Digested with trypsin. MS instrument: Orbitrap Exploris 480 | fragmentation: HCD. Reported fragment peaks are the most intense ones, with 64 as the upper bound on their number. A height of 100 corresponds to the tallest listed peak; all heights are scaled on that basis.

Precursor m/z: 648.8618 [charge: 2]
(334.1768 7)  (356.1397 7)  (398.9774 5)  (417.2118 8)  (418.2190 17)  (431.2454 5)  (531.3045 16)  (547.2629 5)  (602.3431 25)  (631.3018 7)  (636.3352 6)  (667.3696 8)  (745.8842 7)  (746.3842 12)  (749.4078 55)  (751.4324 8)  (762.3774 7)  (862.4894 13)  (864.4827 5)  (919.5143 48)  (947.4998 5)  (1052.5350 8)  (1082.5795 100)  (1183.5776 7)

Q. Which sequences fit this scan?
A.
1) TIYGLFALGWR (prob. 90%)

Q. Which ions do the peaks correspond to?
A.
int(IYG)	334.1768
b4-H2O	417.2118
y3	418.2190
y4	531.3045
y5	602.3431
y6	749.4078
y7	862.4894
y8	919.5143
y9	1082.5795